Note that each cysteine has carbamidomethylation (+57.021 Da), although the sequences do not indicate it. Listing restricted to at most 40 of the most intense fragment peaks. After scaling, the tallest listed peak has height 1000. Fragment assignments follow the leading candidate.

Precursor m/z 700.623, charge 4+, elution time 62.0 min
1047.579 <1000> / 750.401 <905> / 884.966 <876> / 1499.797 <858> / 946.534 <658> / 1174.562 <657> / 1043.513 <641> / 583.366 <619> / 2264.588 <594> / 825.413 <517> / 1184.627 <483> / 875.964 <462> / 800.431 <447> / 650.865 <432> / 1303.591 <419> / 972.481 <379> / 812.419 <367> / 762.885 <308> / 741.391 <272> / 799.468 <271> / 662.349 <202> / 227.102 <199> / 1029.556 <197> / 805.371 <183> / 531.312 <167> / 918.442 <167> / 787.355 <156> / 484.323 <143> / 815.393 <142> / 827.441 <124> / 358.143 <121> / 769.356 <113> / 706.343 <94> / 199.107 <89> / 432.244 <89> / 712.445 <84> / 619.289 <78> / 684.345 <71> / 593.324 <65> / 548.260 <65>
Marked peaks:
int. TP 199.107
y4 484.323
b6 619.289
y6 712.445
y13-H2O^2 741.391
y13^2 750.401
b7-H2O 787.355
y7 799.468
b7 805.371
y15-H2O^2 827.441
y16-H2O^2 875.964
y16^2 884.966
b8 918.442
y8 946.534
y9-H2O 1029.556
y9 1047.579
y10 1184.627
y13 1499.797
What it could be:
  TSTSLEWLLPATPAFHTFSEVPVLR	probable
PTMs: none
Formula: C131H199N31O37
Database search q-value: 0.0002
Measured neutral mass: 2798.463 Da

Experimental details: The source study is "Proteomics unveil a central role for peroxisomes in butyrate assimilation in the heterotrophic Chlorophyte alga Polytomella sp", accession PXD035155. Organism(s): Polytomella sp. SAG 198.80. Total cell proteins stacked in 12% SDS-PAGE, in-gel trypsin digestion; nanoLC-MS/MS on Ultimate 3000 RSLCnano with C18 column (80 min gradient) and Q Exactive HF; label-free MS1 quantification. Sample details: strain: SAG 198.80; material: cells; medium: HAP medium with acetate (1 gC/L); time: exponential growth phase. The proteins underwent trypsin digestion. What were the spectra measured on? Q Exactive HF.